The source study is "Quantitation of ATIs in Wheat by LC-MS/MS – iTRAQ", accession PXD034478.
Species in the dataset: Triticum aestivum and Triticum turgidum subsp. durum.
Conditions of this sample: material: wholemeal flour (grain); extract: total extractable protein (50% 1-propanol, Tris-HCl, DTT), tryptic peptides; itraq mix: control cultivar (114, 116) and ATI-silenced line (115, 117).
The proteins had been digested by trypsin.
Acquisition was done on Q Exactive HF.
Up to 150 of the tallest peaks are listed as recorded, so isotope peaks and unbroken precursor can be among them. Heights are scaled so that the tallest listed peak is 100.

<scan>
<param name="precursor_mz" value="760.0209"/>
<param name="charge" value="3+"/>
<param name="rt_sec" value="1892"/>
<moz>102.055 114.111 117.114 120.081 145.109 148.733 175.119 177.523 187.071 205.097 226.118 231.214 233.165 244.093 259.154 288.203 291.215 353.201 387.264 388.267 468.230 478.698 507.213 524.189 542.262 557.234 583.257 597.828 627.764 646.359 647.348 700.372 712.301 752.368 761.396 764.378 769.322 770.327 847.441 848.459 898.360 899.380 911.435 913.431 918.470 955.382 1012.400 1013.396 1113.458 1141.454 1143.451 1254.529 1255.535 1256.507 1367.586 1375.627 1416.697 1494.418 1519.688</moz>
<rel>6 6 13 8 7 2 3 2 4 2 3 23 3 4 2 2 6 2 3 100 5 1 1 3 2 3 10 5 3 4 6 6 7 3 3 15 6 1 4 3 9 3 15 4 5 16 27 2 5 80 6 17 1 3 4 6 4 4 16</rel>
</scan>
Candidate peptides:
1. (+144.10)-HADDEGEGGEIIFGGM(+15.99)DPK(+144.10) (confidence 99%)
Calculated monoisotopic mass: 2277.0463 Da; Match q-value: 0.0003; Stretches of unproven order: H1-A2, G14-D17
Interpreted peaks: 102.055 = E immonium; 114.111 = reporter; 117.114 = reporter; 120.081 = F immonium; 145.109 = intact tag; 187.071 = int AD; 205.097 = int FG; 244.093 = int GEG; 291.215 = y1; 353.201 = b2; 388.267 = y2; 468.230 = b3; 583.257 = b4; 627.764 = b11++; 700.372 = y6-CH4SO; 712.301 = b5; 764.378 = y6; 769.322 = b6; 770.327 = b6 isotope; 847.441 = y7-CH4SO; 898.360 = b7; 911.435 = y7; 955.382 = b8; 1012.400 = b9; 1013.396 = b9 isotope; 1113.458 = a10; 1141.454 = b10; 1254.529 = b11; 1255.535 = b11 isotope; 1367.586 = b12